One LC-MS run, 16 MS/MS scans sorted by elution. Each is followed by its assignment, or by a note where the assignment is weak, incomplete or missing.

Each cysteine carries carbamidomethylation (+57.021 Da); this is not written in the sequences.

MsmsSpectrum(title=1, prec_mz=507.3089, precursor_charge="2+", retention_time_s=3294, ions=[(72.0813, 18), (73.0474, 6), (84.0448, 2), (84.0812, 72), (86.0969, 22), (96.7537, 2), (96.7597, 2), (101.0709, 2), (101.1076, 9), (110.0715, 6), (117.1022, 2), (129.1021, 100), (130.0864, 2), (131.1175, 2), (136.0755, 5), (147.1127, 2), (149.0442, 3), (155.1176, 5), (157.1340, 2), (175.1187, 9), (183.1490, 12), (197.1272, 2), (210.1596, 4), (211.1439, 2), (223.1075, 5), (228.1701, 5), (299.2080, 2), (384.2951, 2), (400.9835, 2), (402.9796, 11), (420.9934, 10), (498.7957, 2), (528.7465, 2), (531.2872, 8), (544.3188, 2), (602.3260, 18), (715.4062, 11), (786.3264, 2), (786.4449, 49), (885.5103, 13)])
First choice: KVALAVQER [0.99]
Precursor mass error: +0.3 ppm; Share of listed intensity explained: 56%
Peak annotations: 72.0813 imm(V); 84.0448 imm(E-18); 84.0812 imm(K-17); 86.0969 imm(L/I); 101.0709 imm(Q); 101.1076 a1; 175.1187 y1; 210.1596 b2-18; 211.1439 b2-17; 228.1701 b2; 299.2080 b3; 498.7957 precursor-17^2; 531.2872 y4; 602.3260 y5; 715.4062 y6; 786.4449 y7; 885.5103 y8

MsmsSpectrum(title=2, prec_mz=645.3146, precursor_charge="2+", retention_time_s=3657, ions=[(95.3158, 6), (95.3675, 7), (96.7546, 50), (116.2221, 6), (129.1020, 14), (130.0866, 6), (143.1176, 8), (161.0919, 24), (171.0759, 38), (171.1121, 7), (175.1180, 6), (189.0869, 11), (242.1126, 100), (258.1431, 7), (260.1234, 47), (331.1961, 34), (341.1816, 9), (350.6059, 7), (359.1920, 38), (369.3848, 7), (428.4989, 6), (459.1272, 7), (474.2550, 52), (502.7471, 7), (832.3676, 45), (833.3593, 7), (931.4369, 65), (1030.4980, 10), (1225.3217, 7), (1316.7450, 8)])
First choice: TSAVVNEDPTEK [0.90]
Precursor mass error: -0.0 ppm; Share of listed intensity explained: 80%
Peak annotations: 129.1020 y1-18; 130.0866 y1-17; 143.1176 int AV-28; 161.0919 a2; 171.0759 b2-18; 171.1121 int AV; 189.0869 b2; 242.1126 b3-18; 258.1431 y2-18; 260.1234 b3; 331.1961 a4; 341.1816 b4-18; 359.1920 b4; 474.2550 y4; 832.3676 y7; 931.4369 y8; 1030.4980 y9

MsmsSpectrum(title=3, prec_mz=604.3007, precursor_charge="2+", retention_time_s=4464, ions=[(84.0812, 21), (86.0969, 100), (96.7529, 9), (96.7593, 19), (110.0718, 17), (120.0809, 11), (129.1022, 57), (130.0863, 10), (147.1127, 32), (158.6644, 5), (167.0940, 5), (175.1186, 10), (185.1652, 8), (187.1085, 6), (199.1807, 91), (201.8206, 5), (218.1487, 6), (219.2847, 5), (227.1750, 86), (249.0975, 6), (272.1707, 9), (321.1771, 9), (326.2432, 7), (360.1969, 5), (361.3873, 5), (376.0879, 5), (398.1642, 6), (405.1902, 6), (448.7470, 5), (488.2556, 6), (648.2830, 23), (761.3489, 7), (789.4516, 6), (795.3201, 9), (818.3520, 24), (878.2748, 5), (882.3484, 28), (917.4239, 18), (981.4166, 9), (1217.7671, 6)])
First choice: LLVSM[Oxidation]CQANR [0.99]
Precursor mass error: +1.6 ppm; Share of listed intensity explained: 60%
Peak annotations: 86.0969 imm(L/I); 175.1186 y1; 187.1085 int VS; 199.1807 a2; 227.1750 b2; 326.2432 b3; 360.1969 y3; 398.1642 y6^2; 488.2556 y4; 648.2830 y5; 795.3201 y6; 818.3520 y7-64; 882.3484 y7; 917.4239 y8-64; 981.4166 y8

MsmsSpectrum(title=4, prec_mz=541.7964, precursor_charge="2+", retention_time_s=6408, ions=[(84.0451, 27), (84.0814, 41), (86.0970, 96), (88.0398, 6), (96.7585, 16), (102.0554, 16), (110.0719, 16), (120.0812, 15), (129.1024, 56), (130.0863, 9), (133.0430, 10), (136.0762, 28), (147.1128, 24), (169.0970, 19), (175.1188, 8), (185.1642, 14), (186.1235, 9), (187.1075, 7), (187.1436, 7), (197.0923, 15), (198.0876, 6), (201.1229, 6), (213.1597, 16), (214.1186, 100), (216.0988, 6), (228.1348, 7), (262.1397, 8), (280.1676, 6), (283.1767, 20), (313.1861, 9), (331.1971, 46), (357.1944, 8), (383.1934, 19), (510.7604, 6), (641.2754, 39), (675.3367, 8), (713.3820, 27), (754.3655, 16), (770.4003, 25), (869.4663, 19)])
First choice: VNVGPGIDPSK [0.99]
Precursor mass error: +1.4 ppm; Share of listed intensity explained: 61%
Peak annotations: 84.0814 imm(K-17); 86.0970 imm(L/I); 88.0398 imm(D); 129.1024 y1-18; 130.0863 y1-17; 147.1128 y1; 186.1235 a2; 197.0923 b2-17; 214.1186 b2; 313.1861 b3; 331.1971 y3; 357.1944 y7^2; 383.1934 int PGID; 713.3820 y7; 770.4003 y8; 869.4663 y9

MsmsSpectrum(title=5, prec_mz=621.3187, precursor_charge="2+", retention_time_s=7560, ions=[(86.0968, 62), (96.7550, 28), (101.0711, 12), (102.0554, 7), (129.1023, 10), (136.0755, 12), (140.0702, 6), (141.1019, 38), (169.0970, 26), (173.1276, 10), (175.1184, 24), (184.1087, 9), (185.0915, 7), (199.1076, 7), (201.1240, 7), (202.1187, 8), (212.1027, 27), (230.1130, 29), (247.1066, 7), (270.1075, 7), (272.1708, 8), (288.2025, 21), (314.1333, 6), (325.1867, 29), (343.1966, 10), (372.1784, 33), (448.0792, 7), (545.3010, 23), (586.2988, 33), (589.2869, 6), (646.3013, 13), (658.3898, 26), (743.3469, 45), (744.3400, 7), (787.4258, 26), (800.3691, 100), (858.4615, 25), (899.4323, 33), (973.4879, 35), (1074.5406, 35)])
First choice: QTLVGPPENMR [0.99]
Precursor mass error: -0.5 ppm; Share of listed intensity explained: 50%
Peak annotations: 86.0968 imm(L/I); 101.0711 a1; 102.0554 imm(E); 175.1184 y1; 202.1187 a2; 212.1027 b2-18; 230.1130 b2; 325.1867 b3-18; 343.1966 b3; 372.1784 y6^2; 646.3013 y5; 743.3469 y6; 800.3691 y7; 899.4323 y8
Probably co-isolated: APTDAEIQELR (2+, m/z 621.82): 169.0970 b2; 288.2025 y2; 545.3010 y4; 658.3898 y5; 787.4258 y6; 858.4615 y7; 973.4879 y8; 1074.5406 y9

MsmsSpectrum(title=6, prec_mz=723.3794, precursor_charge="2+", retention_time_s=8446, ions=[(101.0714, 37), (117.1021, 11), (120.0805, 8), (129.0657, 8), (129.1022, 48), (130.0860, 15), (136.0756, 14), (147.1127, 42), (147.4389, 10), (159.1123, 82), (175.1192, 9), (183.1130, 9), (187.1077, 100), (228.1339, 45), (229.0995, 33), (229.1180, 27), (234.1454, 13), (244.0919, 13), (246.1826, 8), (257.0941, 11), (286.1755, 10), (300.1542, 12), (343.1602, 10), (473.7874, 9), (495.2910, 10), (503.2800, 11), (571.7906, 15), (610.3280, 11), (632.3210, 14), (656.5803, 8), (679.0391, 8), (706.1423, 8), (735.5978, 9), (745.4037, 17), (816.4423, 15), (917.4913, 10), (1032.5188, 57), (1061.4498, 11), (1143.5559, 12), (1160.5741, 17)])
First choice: SVVQDTALEQEVK [0.99]
Precursor mass error: +2.3 ppm; Share of listed intensity explained: 74%
Peak annotations: 101.0714 imm(Q); 129.1022 y1-18; 130.0860 y1-17; 147.1127 y1; 159.1123 a2; 187.1077 b2; 228.1339 int VQ; 229.1180 int EV; 244.0919 int QD; 246.1826 y2; 286.1755 b3; 343.1602 int VQD; 503.2800 y4; 571.7906 y10-18^2; 632.3210 y5; 745.4037 y6; 816.4423 y7; 917.4913 y8; 1032.5188 y9; 1143.5559 y10-17; 1160.5741 y10

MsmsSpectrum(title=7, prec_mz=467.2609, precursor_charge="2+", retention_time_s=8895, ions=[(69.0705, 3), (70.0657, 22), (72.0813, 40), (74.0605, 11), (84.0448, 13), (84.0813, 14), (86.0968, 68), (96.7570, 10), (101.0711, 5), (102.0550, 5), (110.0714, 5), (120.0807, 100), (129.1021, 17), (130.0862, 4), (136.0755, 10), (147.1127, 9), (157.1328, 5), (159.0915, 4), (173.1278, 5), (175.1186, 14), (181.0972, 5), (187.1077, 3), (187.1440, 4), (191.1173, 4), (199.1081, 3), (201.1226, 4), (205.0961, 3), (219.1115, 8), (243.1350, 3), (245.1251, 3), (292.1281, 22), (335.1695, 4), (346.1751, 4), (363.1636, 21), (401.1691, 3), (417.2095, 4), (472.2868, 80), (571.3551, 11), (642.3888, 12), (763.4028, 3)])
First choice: SGFAVPISR [0.99]
Precursor mass error: -0.8 ppm; Share of listed intensity explained: 74%
Peak annotations: 70.0657 imm(P); 72.0813 imm(V); 86.0968 imm(L/I); 120.0807 imm(F); 173.1278 int IS-28; 175.1186 y1; 191.1173 int FA-28; 201.1226 int IS; 205.0961 int GF; 219.1115 int FA; 245.1251 y2-17; 292.1281 b3; 335.1695 a4; 363.1636 b4; 472.2868 y4; 571.3551 y5; 642.3888 y6

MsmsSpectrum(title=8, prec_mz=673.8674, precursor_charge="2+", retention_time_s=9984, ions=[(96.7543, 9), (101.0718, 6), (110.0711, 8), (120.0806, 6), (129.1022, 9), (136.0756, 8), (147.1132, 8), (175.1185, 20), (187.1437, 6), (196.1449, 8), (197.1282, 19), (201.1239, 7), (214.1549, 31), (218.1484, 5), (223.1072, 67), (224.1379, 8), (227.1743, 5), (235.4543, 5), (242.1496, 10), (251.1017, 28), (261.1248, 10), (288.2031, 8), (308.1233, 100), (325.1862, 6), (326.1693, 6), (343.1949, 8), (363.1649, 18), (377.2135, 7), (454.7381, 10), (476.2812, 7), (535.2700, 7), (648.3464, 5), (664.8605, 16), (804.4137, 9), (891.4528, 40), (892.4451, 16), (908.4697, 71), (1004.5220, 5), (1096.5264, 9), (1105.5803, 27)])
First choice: LQTISTQLADTR [0.90]
Precursor mass error: +0.1 ppm; Share of listed intensity explained: 29%
Peak annotations: 101.0718 imm(Q); 175.1185 y1; 214.1549 a2; 224.1379 b2-18; 242.1496 b2; 325.1862 b3-18; 326.1693 b3-17; 343.1949 b3; 664.8605 precursor-18^2; 804.4137 y7; 891.4528 y8; 1004.5220 y9; 1105.5803 y10

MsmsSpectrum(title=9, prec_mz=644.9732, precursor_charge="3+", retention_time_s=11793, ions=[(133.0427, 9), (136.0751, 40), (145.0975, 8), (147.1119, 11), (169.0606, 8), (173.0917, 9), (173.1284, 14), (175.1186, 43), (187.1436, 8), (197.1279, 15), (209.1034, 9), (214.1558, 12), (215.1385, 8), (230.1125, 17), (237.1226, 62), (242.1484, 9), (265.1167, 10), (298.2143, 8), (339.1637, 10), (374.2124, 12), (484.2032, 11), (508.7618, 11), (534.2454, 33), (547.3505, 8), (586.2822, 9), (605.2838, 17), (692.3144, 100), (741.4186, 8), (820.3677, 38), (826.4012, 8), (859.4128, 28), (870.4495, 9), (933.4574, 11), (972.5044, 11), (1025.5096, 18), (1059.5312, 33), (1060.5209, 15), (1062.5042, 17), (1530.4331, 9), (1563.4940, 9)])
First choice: EGIDSLNAAELQSACQAR [0.90]
Precursor mass error: -1.5 ppm; Share of listed intensity explained: 44%
Peak annotations: 133.0427 imm(C(cam)); 169.0606 b2-18; 175.1186 y1; 214.1558 int LQ-28; 242.1484 int LQ; 374.2124 y3; 484.2032 b5-18; 534.2454 y4; 605.2838 y5; 692.3144 y6; 820.3677 y7; 933.4574 y8; 1062.5042 y9

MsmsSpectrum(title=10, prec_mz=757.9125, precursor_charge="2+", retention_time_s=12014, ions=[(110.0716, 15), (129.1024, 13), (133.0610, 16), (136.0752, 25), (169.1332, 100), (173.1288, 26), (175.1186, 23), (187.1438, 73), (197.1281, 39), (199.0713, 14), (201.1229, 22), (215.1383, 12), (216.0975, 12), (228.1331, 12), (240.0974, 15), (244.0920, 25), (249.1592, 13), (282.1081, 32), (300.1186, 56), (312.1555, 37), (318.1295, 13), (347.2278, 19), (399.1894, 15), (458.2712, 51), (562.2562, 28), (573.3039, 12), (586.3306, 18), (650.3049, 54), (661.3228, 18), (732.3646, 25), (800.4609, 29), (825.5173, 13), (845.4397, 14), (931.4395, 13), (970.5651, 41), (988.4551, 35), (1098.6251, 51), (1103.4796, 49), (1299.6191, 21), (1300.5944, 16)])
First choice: DTTVQGLTLQPSVR [0.99]
Precursor mass error: +0.3 ppm; Share of listed intensity explained: 28%
Peak annotations: 175.1186 y1; 199.0713 b2-18; 300.1186 b3-18; 318.1295 b3; 399.1894 b4-18; 458.2712 y4; 586.3306 y5; 800.4609 y7; 970.5651 y9; 1098.6251 y10

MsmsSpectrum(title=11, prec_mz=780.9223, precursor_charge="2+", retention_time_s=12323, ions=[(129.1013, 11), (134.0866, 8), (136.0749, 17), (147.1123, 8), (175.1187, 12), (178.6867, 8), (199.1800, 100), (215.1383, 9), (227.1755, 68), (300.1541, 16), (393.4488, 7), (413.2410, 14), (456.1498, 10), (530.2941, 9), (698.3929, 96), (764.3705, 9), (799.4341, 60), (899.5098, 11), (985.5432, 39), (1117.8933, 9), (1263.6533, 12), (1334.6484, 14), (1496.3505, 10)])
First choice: LLADYSVTPGAGGALR [0.90]
Precursor mass error: -0.5 ppm; Share of listed intensity explained: 80%
Peak annotations: 136.0749 imm(Y); 175.1187 y1; 199.1800 a2; 227.1755 b2; 300.1541 int LAD; 413.2410 b4; 698.3929 y8; 799.4341 y9; 985.5432 y11; 1263.6533 y13; 1334.6484 y14

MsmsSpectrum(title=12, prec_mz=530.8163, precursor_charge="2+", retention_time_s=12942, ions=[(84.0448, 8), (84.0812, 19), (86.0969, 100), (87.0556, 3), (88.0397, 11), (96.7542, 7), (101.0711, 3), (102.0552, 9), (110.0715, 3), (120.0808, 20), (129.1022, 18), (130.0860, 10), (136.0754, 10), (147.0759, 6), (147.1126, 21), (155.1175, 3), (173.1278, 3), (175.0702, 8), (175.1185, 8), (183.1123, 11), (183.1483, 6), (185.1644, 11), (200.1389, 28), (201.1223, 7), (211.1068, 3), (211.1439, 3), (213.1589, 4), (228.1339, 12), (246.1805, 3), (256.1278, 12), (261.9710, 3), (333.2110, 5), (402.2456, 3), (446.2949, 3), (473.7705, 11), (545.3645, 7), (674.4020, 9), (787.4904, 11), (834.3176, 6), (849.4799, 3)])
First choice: SSVIDSILVK [0.99]
Precursor mass error: +0.4 ppm; Share of listed intensity explained: 61%
Peak annotations: 84.0812 imm(K-17); 86.0969 imm(L/I); 88.0397 imm(D); 129.1022 y1-18; 130.0860 y1-17; 147.0759 a2; 147.1126 y1; 173.1278 int SI-28; 175.0702 b2; 183.1123 int SI-18; 185.1644 int VI-28; 201.1223 int SI; 213.1589 int VI; 246.1805 y2; 256.1278 b3-18; 674.4020 y6; 787.4904 y7

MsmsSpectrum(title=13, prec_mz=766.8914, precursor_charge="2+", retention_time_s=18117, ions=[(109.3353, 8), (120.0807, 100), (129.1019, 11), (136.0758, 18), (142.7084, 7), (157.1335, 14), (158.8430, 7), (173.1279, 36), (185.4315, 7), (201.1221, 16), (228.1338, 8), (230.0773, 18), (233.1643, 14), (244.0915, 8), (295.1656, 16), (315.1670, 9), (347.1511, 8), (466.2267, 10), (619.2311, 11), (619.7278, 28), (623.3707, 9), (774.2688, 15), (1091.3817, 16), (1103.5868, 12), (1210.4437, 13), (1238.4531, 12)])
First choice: SINDPVAFWGDIAK [0.60]
Peak annotations: 120.0807 imm(F); 129.1019 y1-18; 173.1279 a2; 201.1221 b2; 228.1338 int IN; 230.0773 int ND; 315.1670 b3; 1103.5868 y10

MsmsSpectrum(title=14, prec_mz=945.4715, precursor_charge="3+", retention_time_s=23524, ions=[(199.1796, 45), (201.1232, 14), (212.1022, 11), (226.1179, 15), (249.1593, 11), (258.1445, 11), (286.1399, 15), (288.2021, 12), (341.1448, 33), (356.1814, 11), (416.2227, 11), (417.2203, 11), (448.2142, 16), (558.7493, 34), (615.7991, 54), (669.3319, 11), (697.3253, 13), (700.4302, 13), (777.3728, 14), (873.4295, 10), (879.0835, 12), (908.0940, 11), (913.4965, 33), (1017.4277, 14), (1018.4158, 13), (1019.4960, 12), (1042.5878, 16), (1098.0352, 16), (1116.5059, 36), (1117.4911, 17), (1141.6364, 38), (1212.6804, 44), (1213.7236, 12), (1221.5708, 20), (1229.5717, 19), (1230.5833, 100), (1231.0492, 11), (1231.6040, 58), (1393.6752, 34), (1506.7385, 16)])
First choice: VLPGYLNDDAGNVLYPNEISEIWDK [0.90]
Precursor mass error: +4.1 ppm; Share of listed intensity explained: 36%
Peak annotations: 341.1448 int PNE; 448.2142 y3; 615.7991 y10^2; 697.3253 y11^2; 777.3728 y6; 873.4295 y7-17; 1019.4960 y8; 1116.5059 y9-17; 1229.5717 b12; 1230.5833 y10; 1506.7385 y12

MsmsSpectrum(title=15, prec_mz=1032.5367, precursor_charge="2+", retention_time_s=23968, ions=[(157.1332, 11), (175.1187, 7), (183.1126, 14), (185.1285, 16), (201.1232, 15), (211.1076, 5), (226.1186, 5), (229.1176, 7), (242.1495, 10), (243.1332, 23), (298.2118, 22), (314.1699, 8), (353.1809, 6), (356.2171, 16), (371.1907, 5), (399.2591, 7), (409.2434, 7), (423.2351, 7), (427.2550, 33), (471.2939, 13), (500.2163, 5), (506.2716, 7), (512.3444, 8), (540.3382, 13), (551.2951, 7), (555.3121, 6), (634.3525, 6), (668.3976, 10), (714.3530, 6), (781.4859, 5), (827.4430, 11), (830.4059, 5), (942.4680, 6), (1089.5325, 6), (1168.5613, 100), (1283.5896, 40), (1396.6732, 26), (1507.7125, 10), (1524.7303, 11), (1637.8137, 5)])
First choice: ALLELQLDPEDLYQTFR [0.99]
Precursor mass error: +0.6 ppm; Share of listed intensity explained: 85%
Peak annotations: 157.1332 a2; 175.1187 y1; 185.1285 b2; 201.1232 int LD-28; 229.1176 int LD; 242.1495 int LQ; 243.1332 int LE; 298.2118 b3; 353.1809 int ELQ-18; 356.2171 int LLE; 371.1907 int ELQ; 399.2591 a4; 409.2434 b4-18; 423.2351 y3; 427.2550 b4; 512.3444 a5; 540.3382 b5; 551.2951 y4; 668.3976 b6; 714.3530 y5; 781.4859 b7; 827.4430 y6; 942.4680 y7; 1168.5613 y9; 1283.5896 y10; 1396.6732 y11; 1507.7125 y12-17; 1524.7303 y12; 1637.8137 y13

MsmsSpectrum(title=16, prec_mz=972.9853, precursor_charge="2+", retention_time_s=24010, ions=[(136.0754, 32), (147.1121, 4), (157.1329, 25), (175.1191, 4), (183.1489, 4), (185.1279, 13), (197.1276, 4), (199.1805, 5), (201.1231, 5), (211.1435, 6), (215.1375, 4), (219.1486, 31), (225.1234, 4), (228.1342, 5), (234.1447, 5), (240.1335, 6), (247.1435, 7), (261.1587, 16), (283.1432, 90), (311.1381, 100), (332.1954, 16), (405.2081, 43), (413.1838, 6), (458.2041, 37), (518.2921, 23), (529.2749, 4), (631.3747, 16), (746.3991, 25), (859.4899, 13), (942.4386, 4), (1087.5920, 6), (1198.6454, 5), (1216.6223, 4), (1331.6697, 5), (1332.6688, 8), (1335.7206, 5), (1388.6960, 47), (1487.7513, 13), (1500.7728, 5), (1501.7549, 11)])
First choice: FYFVGDEDLLDIIGNSK [0.99]
Precursor mass error: +2.3 ppm; Share of listed intensity explained: 77%
Peak annotations: 136.0754 imm(Y); 147.1121 y1; 219.1486 int FV-28; 234.1447 y2; 247.1435 int FV; 283.1432 a2; 311.1381 b2; 405.2081 y4; 458.2041 b3; 518.2921 y5; 631.3747 y6; 746.3991 y7; 859.4899 y8; 1087.5920 y10; 1198.6454 y11-18; 1216.6223 y11; 1331.6697 y12; 1332.6688 y12 13C; 1388.6960 y13; 1487.7513 y14

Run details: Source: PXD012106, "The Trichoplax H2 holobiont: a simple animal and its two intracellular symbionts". Organism: Trichoplax sp. H2. Metaproteomics of whole Trichoplax H2 animals hosting two intracellular bacterial symbionts. Pooled samples of 10 or 30 individuals were analysed to characterise symbiont physiology. No experimental contrast between conditions is designed. Recorded for this sample: material: whole animals. Peptides were generated by digestion with trypsin. Recorded with HCD fragmentation (instrument: Q Exactive).